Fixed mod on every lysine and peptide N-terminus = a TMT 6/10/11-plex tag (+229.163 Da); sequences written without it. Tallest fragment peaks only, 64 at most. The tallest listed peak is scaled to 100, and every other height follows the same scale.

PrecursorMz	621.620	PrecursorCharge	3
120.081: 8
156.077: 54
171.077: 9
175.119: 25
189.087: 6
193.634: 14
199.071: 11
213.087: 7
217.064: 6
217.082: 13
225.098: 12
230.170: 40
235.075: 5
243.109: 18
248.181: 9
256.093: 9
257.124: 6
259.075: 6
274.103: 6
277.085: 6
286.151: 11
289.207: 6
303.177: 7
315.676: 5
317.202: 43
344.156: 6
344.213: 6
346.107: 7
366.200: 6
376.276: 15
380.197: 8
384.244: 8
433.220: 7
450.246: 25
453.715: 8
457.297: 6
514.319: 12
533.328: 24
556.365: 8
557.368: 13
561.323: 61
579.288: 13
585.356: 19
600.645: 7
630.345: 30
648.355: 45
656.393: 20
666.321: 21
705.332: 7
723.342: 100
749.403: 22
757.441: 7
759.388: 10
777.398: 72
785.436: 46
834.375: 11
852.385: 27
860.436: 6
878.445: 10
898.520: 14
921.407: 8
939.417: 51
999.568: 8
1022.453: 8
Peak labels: 175.119 is y1+ +R, 303.177 is y2+ +Q, 450.246 is y3+ +F, 579.288 is y4+ +E, 666.321 is y5+ +S, 723.342 is y6+ +G, 852.385 is y7+ +E, 939.417 is y8+ +S, 317.202 is b1+ +S, 561.323 is b3+ +PF, 648.355 is b4+ +S, 777.398 is b5+ +E, 286.151 is y2-NH3+, 433.220 is y3-NH3+, 705.332 is y6-H2O+, 834.375 is y7-H2O+, 921.407 is y8-H2O+, 1022.453 is y9-CH4SO+, 630.345 is b4-H2O+, 759.388 is b5-H2O+, 860.436 is b6-CH4SO+, 289.207 is a1+, 533.328 is a3+, 749.403 is a5+, 189.087 is int SE-CO, 199.071 is int SE-H2O, 217.064 is int M[Oxidation]S-H2O, 217.082 is int SE, 235.075 is int M[Oxidation]S, 256.093 is int SEG-H2O, 259.075 is int EM[Oxidation]-H2O, 274.103 is int SEG, 277.085 is int EM[Oxidation], 120.081 is immonium F, 230.170 is whole tag
Leading candidate: SPFSEM[Oxidation]SEGSEFQR
Match probability: 0.99
Competing matches: none close
PTMs: oxidation on M6
Formula: C76[13C]4H120N19[15N]O29S
Calculated monoisotopic mass: 1861.8355 Da
Backbone bonds with an ion: 12 of 13
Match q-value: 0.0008
From protein: 2-oxoglutarate dehydrogenase, mitochondrial (Ogdh1, A8JNU6)
Protein positions: 862-875
Residues the ladder does not order: P2-F3

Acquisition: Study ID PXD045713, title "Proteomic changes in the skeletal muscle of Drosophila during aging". The sample under study is from Drosophila melanogaster. Sample conditions: run type: fraction series; strain: w1118; material: thorax (skeletal muscle), male; mixed conditions: age 1 week and 8 weeks; fraction: 13. The digesting enzyme was trypsin. The fragmentation method was HCD, and the measurements were made on Orbitrap Fusion.